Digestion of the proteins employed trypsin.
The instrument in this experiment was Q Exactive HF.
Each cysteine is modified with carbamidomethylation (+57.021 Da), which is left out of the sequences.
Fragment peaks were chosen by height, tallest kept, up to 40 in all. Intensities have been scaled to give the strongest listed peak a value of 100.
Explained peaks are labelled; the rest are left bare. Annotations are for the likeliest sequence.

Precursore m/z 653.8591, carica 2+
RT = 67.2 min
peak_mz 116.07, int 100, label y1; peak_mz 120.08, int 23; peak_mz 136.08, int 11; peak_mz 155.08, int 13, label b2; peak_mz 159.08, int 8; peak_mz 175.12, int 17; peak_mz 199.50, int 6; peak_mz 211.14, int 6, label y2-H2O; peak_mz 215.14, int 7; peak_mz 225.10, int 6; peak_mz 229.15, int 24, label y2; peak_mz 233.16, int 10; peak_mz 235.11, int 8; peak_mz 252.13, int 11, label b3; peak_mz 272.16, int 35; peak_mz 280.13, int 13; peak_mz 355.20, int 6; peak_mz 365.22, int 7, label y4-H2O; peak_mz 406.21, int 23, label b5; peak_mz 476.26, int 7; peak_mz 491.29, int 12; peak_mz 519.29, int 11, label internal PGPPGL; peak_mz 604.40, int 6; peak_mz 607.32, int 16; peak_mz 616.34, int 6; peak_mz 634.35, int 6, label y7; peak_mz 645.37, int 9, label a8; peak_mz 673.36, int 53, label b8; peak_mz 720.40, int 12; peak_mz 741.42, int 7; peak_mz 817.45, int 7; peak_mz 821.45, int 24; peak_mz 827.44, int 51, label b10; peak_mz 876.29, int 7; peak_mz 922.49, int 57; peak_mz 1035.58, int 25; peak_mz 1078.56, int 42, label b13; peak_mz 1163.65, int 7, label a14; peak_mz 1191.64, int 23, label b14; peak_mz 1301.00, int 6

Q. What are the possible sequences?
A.
- GPPGPPGLPGPPGLP (99%)